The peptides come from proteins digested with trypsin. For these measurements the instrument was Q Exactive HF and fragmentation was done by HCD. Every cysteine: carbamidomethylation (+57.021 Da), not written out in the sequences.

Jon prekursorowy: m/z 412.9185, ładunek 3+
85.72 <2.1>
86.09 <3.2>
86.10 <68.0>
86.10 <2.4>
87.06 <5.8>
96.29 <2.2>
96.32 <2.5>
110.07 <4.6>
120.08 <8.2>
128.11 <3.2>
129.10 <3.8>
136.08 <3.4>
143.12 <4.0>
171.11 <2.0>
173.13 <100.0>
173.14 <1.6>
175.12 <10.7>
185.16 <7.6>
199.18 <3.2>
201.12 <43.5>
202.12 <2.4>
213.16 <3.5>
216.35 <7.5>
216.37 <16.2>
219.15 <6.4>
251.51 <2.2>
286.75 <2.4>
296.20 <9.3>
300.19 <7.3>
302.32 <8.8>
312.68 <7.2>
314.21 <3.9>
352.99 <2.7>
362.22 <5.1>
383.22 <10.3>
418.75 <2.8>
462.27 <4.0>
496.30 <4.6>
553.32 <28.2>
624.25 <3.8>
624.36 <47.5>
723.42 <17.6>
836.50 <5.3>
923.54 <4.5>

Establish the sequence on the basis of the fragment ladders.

The uncharged mass of the precursor at m/z 412.9185 (3+) is 1235.734 Da.

y series, reading in from the C-terminus, initial value water plus a proton (19.018):
y1 175.12: +156.10 = R
y3 383.22: +208.10 = possibly A + H
y4 496.30: +113.08 = L/I
y5 553.32: +57.02 = G
y6 624.36: +71.04 = A
y7 723.42: +99.06 = V
y8 836.50: +113.08 = L/I
y9 923.54: +87.04 = S
MH+ exceeds the last y ion by 313.20, corresponding to a gap, not read here

The b series is read from the N-terminus and starts from a proton (1.007):
b2 201.12: +200.11 = possibly L/I + S, or T + V
b3 314.21: +113.09 = L/I

Partial sequence: [200.11 Da]LSLVAGL[208.10 Da]R. Each L may be isoleucine.

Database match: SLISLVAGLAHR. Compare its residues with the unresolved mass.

Gap 200.11 -> SL (200.116)
Gap 208.10 -> AH (208.096)
Whole peptide: calculated 1235.735 Da, measured 1235.734.

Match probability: 99%
Marked peaks:
173.13,a(2)
86.10,immonium L/I
624.36,y(6)
201.12,b(2)
553.32,y(5)
723.42,y(7)
175.12,y(1)
383.22,y(3)
296.20,b(3)-H2O
185.16,internal LV-CO
300.19,internal SLV
312.68,y(6)^2
836.50,y(8)
362.22,y(7)^2
496.30,y(4)
110.07,immonium H
923.54,y(9)
462.27,y(9)^2
143.12,internal VA-CO
314.21,b(3)
213.16,internal LV
418.75,y(8)^2
171.11,internal VA